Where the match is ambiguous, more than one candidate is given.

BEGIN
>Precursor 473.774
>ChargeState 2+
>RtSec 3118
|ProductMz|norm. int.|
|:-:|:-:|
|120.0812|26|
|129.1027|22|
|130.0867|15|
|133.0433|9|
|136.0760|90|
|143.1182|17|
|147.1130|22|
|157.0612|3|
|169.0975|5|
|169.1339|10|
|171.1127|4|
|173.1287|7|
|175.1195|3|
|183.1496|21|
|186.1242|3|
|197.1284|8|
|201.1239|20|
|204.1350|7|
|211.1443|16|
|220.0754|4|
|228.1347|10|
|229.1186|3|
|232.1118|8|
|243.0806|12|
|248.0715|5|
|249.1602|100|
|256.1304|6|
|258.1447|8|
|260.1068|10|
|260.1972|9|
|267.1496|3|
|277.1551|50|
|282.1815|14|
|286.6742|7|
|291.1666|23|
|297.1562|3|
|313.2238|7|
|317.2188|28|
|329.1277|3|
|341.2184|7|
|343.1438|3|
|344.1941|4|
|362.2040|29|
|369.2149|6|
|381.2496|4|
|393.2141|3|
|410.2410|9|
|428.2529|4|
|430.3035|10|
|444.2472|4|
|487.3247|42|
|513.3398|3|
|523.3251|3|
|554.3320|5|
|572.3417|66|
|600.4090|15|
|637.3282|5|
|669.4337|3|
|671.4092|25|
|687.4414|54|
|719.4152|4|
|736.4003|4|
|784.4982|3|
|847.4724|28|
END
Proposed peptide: VC[Carbamidomethyl]SIGLGLK (almost certain, 99%)
Mods: carbamidomethylation on C2
Theoretical neutral mass: 945.5317 Da
Matched intensity: 32%
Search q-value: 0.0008
Measured neutral mass: 945.533 Da
Residues whose order the peaks leave open: none
Annotated peaks: y1-H2O = 129.10 | y1-NH3 = 130.09 | imm C(cam) = 133.04 | y1 = 147.11 | int GLG = 228.13 | a2 = 232.11 | int SIG = 258.14 | b2 = 260.11 | y2 = 260.20 | y3 = 317.22 | b3-H2O = 329.13 | int IGLG = 341.22 | y4 = 430.30 | y5 = 487.32 | y6 = 600.41 | y7-H2O = 669.43 | y7 = 687.44 | y8 = 847.47

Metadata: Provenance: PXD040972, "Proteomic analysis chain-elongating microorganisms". Conditions of this sample: organism: Clostridium kluyveri-dominated enrichment culture; material: cell pellet; medium: mineral medium. Cleavage enzyme: trypsin. Spectra were acquired by HCD fragmentation; the instrument was Q Exactive.